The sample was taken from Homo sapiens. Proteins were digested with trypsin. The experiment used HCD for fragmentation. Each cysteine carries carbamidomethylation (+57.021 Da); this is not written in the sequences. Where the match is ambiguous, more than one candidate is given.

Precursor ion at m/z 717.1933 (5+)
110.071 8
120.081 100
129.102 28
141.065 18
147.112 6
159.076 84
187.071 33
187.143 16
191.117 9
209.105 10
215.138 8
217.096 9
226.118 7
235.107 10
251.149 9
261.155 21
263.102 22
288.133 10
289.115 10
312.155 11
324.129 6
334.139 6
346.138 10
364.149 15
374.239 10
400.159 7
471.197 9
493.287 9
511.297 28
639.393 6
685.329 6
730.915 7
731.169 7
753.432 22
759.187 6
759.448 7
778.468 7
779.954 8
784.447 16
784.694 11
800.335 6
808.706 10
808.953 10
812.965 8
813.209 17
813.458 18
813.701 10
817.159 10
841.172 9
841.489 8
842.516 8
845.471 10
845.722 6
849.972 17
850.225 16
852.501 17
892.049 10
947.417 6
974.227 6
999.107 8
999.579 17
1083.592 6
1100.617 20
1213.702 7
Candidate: DAFDTLFDHAPDKLNVVKKTLITFVNKHLNK
Confidence: confident
Elemental formula: C165H261N43O46
Bond coverage: 16 of 30
Protein's organism: Homo sapiens
Measured neutral mass: 3580.930 Da
Order taken from the database: D1-A2, D4-A10, P11-V16, K19-L21
Ions assigned:
- 110.071: Imm-H
- 120.081: Imm-F
- 129.102: y1-18
- 147.112: y1
- 159.076: a2
- 187.071: b2
- 187.143: int(TL-28)
- 215.138: int(TL)
- 235.107: int(FD-28)
- 251.149: int(HL)
- 261.155: y2
- 263.102: int(FD)
- 324.129: int(DHA)
- 334.139: b3
- 346.138: int(FDT-18)
- 364.149: int(FDT)
- 374.239: y3
- 400.159: int(FDH)
- 471.197: int(FDHA)
- 493.287: y4-18
- 511.297: y4
- 639.393: y5
- 753.432: y6
- 778.468: y13^2
- 817.159: y21^3
- 842.516: y14^2
- 852.501: y7
- 892.049: y15^2
- 999.579: y8
- 1100.617: y9
- 1213.702: y10